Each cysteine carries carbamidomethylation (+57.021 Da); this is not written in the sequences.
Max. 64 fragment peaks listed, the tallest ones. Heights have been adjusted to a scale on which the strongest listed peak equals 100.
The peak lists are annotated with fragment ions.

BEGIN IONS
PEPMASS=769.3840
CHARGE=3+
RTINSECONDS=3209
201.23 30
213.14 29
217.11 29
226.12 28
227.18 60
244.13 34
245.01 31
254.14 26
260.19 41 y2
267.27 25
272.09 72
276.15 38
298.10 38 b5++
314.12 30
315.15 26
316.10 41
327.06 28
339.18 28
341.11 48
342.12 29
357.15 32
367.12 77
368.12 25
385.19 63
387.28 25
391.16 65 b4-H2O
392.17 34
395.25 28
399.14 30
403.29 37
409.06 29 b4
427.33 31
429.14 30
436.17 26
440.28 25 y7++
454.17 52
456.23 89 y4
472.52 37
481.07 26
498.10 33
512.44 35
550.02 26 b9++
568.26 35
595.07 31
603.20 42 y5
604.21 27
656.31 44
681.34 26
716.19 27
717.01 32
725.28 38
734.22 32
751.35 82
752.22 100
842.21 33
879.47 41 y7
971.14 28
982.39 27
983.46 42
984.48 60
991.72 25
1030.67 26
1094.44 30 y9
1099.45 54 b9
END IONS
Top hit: AHSLWCSEQLSQYLM(+15.99)PVIK
Chance of being right: 99%
Mods: oxidation on M15
Formula: C103H160N26O30S2
Mass error: +2.9 ppm
Share of listed intensity explained: 20%
Bond coverage: 8 of 18
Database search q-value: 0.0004
Protein match: Pulcherriminic acid synthase (cypX, O34926)
Organism: Bacillus subtilis
Measured neutral mass: 2305.130 Da
Residues whose order the peaks leave open: A1-L4, C6-Q9, S11-Q12, Y13-L14, P16-V17, I18-K19

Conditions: The sample comes from Bacillus subtilis subsp. subtilis NCIB 3610 = ATCC 6051 = DSM 10. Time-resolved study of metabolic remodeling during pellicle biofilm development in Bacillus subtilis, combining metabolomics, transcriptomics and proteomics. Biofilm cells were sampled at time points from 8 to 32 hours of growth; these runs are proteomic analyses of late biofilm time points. Sample details: strain: NCIB 3610; material: pellicle biofilm cells; time: 32 h. The peptides come from proteins digested with trypsin. MS2 fragmentation method: HCD. MS2 resolution: low (0.5 m/z tolerance).